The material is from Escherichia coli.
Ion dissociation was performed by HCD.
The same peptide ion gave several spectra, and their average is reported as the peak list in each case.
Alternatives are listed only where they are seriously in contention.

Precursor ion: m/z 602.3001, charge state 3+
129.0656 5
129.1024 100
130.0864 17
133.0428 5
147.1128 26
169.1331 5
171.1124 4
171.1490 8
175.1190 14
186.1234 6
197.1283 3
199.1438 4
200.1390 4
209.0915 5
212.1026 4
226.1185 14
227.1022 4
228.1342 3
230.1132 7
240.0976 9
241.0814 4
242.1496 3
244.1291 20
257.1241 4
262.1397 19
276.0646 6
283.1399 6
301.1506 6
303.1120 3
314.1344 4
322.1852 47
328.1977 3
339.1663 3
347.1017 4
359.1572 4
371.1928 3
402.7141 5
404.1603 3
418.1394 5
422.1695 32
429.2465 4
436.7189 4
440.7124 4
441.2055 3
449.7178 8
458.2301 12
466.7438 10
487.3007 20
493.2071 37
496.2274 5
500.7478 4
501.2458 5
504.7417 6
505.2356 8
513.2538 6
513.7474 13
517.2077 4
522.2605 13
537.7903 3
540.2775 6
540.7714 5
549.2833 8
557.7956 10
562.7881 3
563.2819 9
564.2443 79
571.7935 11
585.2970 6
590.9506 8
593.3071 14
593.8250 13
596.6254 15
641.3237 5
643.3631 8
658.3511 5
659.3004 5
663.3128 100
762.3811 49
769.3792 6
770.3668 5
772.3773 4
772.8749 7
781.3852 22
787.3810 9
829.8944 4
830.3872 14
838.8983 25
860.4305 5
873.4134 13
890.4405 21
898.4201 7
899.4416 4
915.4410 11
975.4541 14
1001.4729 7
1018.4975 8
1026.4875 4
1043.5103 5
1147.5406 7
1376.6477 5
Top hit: KN[+0.9840]GKTQEQQVVAAC[+57.0215]DK
Conf.: firm
PTMs: deamidation on N2 and carbamidomethylation on C14
Molecular formula: C73H125N23O28S
Matched intensity: 74%
Bond coverage: 14 of 15
Source protein: Transaldolase A (talA, P0A867)
Position in protein: 60-75
Taxon: Escherichia coli
Residues whose order the peaks leave open: T5-Q6
Labelled peaks: y1-H2O at 129.10 | y6 at 663.31 | y5 at 564.24 | y7 at 762.38 | y4 at 493.21 | y3 at 422.17 | y1 at 147.11 | y15^2 at 838.90 | y14^2 at 781.39 | y8 at 890.44 | b2 at 244.13 | y2 at 262.14 | y1-NH3 at 130.09 | prec-NH3^3 at 596.63 | b2-H2O at 226.12 | y15-NH3^2 at 830.39 | b9-NH3^2 at 513.75 | y8-NH3 at 873.41 | b9^2 at 522.26 | b8^2 at 458.23 | b10^2 at 571.79 | b10-NH3^2 at 563.28 | VV-CO internal at 171.15 | b8-NH3^2 at 449.72 | y9 at 1018.50 | TQ internal at 230.11 | y14-NH3^2 at 772.87 | y10 at 1147.54 | b8-NH3 at 898.42 | y9-NH3 at 1001.47 | b3 at 301.15 | C[+57.0215]D internal at 276.06 | b7-H2O at 769.38 | b3-H2O at 283.14 | GK internal at 186.12 | b9 at 1043.51 | C(cam) immonium at 133.04 | b6 at 658.35 | b6-NH3 at 641.32 | y12 at 1376.65 | b7-NH3 at 770.37 | y9-H2O^2 isotope at 501.25 | AAC[+57.0215]D internal at 418.14 | y9-H2O^2 at 500.75 | AC[+57.0215]D internal at 347.10 | TQ-H2O internal at 212.10 | b15^2 at 829.89 | y8-H2O^2 at 436.72 | VV internal at 199.14 | b4 at 429.25 | b2-NH3 at 227.10 | TQE internal at 359.16 | b9-NH3 at 1026.49 | b14^2 at 772.38 | VA internal at 171.11 | QV-CO internal at 200.14 | QQ internal at 257.12 | b10-H2O^2 at 562.79 | y3-H2O at 404.16 | QV internal at 228.13 | AAC[+57.0215] internal at 303.11 | VAA internal at 242.15